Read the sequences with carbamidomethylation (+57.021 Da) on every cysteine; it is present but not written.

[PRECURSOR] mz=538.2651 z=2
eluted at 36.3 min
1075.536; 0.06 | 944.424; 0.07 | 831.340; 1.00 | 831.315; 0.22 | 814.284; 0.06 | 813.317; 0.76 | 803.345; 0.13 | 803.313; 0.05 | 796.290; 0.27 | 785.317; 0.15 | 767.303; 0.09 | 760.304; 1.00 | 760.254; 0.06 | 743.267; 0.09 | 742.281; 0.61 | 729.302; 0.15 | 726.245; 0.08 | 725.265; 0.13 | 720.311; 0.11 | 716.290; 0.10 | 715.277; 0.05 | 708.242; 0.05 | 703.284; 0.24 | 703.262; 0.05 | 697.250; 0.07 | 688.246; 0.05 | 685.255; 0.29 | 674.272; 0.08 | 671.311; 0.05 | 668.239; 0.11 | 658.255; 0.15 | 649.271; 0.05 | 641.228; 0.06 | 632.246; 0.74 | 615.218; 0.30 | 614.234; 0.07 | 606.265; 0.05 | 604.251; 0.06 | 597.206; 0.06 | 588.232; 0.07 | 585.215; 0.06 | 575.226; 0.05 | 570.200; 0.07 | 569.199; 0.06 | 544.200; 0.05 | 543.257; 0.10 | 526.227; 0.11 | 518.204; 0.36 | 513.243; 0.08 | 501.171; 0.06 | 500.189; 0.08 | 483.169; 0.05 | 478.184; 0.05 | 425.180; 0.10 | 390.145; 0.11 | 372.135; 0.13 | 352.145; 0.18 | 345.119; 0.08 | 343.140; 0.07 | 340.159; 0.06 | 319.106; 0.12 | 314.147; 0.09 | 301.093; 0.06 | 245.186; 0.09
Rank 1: CGTAQNAGAIL
Match confidence: very high
Molecular formula: C43H74N14O16S
Calculated mass: 1074.5128 Da
Cleavages seen: 8 of 10
Stretches of unproven order: C1-T3
What each peak is:
245.186 y2+
301.093 b3-H2O+
314.147 AQN internal
319.106 b3+
372.135 b4-H2O+
390.145 b4+
500.189 b5-H2O+
518.204 b5+
604.251 a6+
614.234 b6-H2O+
615.218 b6-NH3+
632.246 b6+
703.284 b7+
760.304 b8+
803.345 a9+
831.340 b9+
944.424 b10+

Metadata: The sample was taken from Arabidopsis thaliana. The protease used was chymotrypsin.